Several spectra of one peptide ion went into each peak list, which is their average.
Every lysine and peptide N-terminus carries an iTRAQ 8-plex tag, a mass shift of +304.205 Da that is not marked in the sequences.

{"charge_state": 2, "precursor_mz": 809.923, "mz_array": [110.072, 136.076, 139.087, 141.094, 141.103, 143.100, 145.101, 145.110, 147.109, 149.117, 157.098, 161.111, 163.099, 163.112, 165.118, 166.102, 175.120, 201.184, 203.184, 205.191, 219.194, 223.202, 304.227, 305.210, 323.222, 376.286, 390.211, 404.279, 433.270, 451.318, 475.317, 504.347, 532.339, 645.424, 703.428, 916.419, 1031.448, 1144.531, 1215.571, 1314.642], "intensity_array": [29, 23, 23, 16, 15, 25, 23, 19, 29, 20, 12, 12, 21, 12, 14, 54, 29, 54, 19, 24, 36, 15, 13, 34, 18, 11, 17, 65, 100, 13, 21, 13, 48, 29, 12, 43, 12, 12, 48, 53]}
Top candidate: VALDFSYEQSR
Confidence in the match: high, 99%
Mods: only the fixed ones
Calculated monoisotopic mass: 1617.8305 Da
Cleavages seen: 6 of 10
From protein: Outer membrane protein X (ompX, P0A917)
Residues: 144-154
Species: Escherichia coli
Fragment annotation:
imm Y	136.08
y1	175.12
whole tag	305.21
a1	376.29
y3	390.21
b1	404.28
b2	475.32
b4	703.43
y7	916.42
y8	1031.45
y9	1144.53
y10	1215.57

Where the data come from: Species: Escherichia coli. Which fragmentation method? HCD.